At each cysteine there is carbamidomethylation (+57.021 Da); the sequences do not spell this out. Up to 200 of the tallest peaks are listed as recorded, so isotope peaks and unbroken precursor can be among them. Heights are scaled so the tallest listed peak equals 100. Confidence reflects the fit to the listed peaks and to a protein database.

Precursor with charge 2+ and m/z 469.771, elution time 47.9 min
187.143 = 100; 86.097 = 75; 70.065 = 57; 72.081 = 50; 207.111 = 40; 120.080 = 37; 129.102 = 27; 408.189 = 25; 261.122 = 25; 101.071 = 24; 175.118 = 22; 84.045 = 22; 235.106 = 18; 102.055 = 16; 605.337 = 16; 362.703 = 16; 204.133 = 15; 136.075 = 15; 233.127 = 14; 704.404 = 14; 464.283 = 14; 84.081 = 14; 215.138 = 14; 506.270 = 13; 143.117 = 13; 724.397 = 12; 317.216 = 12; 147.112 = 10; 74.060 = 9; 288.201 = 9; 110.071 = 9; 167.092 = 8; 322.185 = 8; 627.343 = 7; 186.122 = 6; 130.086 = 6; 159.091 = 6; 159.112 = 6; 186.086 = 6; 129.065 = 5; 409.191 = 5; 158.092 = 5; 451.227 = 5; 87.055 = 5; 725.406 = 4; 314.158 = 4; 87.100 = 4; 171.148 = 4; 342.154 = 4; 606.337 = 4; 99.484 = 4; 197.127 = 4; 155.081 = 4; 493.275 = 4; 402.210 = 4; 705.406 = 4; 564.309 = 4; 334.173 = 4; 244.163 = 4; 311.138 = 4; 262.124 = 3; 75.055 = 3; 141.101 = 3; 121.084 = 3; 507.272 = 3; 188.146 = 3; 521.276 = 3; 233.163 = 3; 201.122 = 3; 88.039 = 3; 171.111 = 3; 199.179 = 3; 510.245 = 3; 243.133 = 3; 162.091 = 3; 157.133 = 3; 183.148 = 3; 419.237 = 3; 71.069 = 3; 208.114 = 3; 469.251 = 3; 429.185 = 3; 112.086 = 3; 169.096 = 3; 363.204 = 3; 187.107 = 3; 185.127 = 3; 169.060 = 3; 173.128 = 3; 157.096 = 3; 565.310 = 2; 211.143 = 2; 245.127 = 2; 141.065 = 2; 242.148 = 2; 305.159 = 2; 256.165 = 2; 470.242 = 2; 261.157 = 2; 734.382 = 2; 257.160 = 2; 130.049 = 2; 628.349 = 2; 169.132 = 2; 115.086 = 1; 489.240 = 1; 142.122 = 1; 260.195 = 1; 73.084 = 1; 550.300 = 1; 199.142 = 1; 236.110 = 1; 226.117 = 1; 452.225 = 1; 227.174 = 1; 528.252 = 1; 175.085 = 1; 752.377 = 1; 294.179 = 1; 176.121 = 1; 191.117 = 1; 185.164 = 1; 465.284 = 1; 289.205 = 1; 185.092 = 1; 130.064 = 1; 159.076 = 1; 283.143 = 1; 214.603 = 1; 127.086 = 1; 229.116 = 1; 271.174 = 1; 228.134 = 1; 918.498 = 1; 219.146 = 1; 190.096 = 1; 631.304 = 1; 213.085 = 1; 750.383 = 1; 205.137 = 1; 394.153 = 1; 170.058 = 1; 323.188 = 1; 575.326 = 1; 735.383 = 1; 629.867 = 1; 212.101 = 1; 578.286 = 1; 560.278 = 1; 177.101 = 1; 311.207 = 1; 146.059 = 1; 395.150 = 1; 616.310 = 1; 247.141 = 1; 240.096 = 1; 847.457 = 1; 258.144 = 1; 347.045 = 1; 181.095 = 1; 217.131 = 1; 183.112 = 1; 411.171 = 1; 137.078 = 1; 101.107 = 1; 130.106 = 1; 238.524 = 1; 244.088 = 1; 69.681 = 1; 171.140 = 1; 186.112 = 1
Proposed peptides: {"TLPYFIGK": "confident"}
Molecular formula: C47H71N9O11 | Calculated mass: 937.5273 Da | Share of listed intensity explained: 54% | Cleavages seen: 6 of 7 | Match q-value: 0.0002 | From protein: ABC transporter domain-containing protein (PHATRDRAFT_49726, B7GBP5) | Position in protein: 549-556 | Neutral mass: 937.527 Da
Labelled peaks:
ion	m/z
y1	147.112
y2	204.133
y3	317.216
y4	464.283
y5	627.343
y6	724.397
y6^2	362.703
b2	215.138
y1-H2O	129.102
y1-NH3	130.086
y2-H2O	186.122
y2-NH3	187.107
b2-H2O	197.127
b3-H2O	294.179
a1	74.060
a2	187.143
int. IG-CO	143.117
int. IG	171.111
int. LP-CO	183.148
int. LP	211.143
int. PY-CO	233.127
int. FI-CO	233.163
int. PY	261.122
int. FI	261.157
int. YF-CO	283.143
int. YF	311.138
int. PYF	408.189
int. LPYF	521.276
P immonium	70.065
K-NH3 immonium	84.081
L/I immonium	86.097
K immonium	101.107
F immonium	120.080
Y immonium	136.075
P immonium iso1	71.069
L/I immonium iso1	87.100
F immonium iso1	121.084
Y immonium iso1	137.078
a2 iso1	188.146
y2 iso1	205.137
int. PY iso1	262.124
y6^2 iso1	363.204
int. PYF iso1	409.191
y4 iso1	465.284
y5 iso1	628.349
y6 iso1	725.406

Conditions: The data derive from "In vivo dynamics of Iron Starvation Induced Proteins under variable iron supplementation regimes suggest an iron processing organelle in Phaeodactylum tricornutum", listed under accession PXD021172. The sample was prepared from Phaeodactylum tricornutum. Sample conditions: material: cells. The digest was prepared with trypsin. Instrument for these spectra: Q Exactive Plus.